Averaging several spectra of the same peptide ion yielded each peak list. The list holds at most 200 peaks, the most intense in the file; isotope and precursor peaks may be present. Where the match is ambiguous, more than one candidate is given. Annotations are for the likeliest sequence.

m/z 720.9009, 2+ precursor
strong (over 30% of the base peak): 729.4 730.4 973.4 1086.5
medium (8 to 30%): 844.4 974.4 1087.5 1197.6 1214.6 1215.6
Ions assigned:
mz,ion
729.4,y7
844.4,y8
973.4,y9
1086.5,y10
1214.6,y11
1197.6,y11-NH3
730.4,y7 iso1
974.4,y9 iso1
1087.5,y10 iso1
1215.6,y11 iso1
Rank 1: LIQIEDPLAEATK
Chance of being right: 90%
PTMs: none
Matched intensity: 100%
Cleavages seen: 5 of 12

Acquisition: The analysed material came from Zea mays. Fragment ions were generated by HCD. MS2 resolution: low (0.5 m/z tolerance).